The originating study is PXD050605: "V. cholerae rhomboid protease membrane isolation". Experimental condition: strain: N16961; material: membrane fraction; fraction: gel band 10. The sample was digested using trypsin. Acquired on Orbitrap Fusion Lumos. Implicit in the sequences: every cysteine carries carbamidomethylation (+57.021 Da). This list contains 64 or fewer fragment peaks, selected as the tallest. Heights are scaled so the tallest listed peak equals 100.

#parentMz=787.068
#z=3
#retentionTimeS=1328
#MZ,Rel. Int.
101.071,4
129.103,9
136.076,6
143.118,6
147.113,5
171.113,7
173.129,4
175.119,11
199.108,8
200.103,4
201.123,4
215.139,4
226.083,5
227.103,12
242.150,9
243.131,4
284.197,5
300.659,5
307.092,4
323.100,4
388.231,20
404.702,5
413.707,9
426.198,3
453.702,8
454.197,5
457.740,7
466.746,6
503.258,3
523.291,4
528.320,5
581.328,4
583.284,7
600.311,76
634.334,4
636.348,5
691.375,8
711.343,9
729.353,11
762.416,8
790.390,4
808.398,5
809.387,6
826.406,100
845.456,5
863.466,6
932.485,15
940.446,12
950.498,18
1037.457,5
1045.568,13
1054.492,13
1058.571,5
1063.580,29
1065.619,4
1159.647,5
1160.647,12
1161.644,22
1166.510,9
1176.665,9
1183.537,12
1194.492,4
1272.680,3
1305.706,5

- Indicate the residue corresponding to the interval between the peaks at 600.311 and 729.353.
  Here the gap is 129.042, a match for glutamate (E) with its residue mass of 129.043.

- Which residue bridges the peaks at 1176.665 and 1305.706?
  Delta = 129.041; match: glutamate (E) (residue mass 129.043).

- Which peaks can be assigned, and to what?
  175.119  y1 +R
388.231  y3 +NV
503.258  y4 +D
600.311  y5 +P
300.659  y5²⁺
729.353  y6 +E
826.406  y7 +P
413.707  y7²⁺
940.446  y8 +N
1054.492  y9 +N
1183.537  y10 +E
528.320  b5
691.375  b6 +Y
762.416  b7 +A
863.466  b8 +T
950.498  b9 +S
1063.580  b10 +L
1176.665  b11 +I
1305.706  b12 +E
243.131  y4-H2O²⁺
583.284  y5-NH3
711.343  y6-H2O
808.398  y7-H2O
809.387  y7-NH3
404.702  y7-H2O²⁺
1037.457  y9-NH3
1166.510  y10-NH3
790.390  y14-H2O²⁺
199.108  b2-NH3
845.456  b8-H2O
932.485  b9-H2O
466.746  b9-H2O²⁺
1045.568  b10-H2O
523.291  b10-H2O²⁺
1159.647  b11-NH3
173.129  SI-CO internal
200.103  AQ internal
201.123  SI internal
227.103  PE internal
426.198  PDNV internal
101.071  imm. Q
136.076  imm. Y

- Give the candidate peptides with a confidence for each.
  KSIAQYATSLIENNPEPDNVR (99%)

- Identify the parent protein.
  Methyl-accepting chemotaxis protein (VC_A0923, Q9KL26), residues 89 to 109.

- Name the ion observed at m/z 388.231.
  The m/z 388.231 peak is y3, meaning the last 3 residues (NVR), charge 1+.

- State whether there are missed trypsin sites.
  Cleavage did not occur after K1; the total is 1.

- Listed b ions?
  b5, b6, b7, b8, b9, b10, b11 and b12.